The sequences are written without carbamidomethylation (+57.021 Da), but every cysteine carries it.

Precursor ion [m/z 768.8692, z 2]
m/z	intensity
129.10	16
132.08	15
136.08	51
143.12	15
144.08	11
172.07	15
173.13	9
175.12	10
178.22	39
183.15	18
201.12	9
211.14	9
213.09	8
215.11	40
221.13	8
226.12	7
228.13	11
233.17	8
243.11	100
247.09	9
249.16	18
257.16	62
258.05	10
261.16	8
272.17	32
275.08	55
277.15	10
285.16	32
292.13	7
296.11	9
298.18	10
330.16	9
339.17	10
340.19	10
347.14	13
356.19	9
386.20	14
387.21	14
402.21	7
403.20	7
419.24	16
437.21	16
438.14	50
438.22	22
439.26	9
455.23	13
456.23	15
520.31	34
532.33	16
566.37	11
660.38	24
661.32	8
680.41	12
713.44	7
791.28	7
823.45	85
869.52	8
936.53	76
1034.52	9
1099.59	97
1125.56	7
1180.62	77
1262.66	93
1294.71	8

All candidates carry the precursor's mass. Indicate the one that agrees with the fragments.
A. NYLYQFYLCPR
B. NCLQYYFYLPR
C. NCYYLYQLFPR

Option: C; peptide: NCYYLYQLFPR. Matched fragment ions of the b and y series: 2 for A, 4 for B and 11 for C.

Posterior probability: 0.99
Ions assigned:
136.08	immonium Y
175.12	y1
233.17	internal LF-28
247.09	a2
249.16	internal YL-28
258.05	b2-17
261.16	internal LF
272.17	y2
275.08	b2
277.15	internal YL
292.13	internal YQ
402.21	y3-17
419.24	y3
438.14	b3
532.33	y4
660.38	y5
823.45	y6
936.53	y7
1099.59	y8
1262.66	y9